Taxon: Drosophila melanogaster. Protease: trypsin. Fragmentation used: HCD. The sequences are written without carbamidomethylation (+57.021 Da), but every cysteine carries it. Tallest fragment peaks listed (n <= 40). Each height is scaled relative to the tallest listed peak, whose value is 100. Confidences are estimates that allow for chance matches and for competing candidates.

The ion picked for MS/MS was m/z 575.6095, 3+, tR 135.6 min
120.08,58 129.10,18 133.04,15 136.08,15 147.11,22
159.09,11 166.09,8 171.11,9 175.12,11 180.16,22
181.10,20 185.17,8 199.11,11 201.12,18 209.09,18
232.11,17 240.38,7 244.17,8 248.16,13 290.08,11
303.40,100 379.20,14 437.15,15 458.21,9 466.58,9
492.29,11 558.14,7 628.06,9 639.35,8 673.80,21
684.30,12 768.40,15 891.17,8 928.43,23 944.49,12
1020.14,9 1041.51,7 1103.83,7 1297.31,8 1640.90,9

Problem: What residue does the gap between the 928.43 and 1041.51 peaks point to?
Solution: Difference 113.08, in line with leucine or isoleucine (L/I) (residue mass 113.08).

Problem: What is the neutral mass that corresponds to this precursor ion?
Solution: With 1.00728 as the proton mass, (m/z − 1.00728) × 3 = 1723.807 Da.

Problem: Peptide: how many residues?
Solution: The peptide is 14 residues long.

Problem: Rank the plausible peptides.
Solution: EPPTCVLCEFIMTK - 99%

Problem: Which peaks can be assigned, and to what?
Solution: immonium F 120.08 | y1-H2O 129.10 | immonium C(cam) 133.04 | y1 147.11 | y3-H2O 2+ 181.10 | a2 199.11 | b2-H2O 209.09 | y2 248.16 | y3 379.20 | internal-CEF 437.15 | internal-PTCV 458.21 | y4 492.29 | y5 639.35 | b6 684.30 | y6 768.40 | y7 928.43 | y8 1041.51

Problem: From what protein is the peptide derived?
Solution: BcDNA.GH08312 (Sap-r, Q9Y125), residues 773 to 786.

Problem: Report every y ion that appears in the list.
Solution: y1, y2, y3, y4, y5, y6, y7 and y8.

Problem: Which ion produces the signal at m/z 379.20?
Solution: It is y3 at m/z 379.20: the last 3 residues (MTK), charge 1+.

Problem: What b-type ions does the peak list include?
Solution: b6.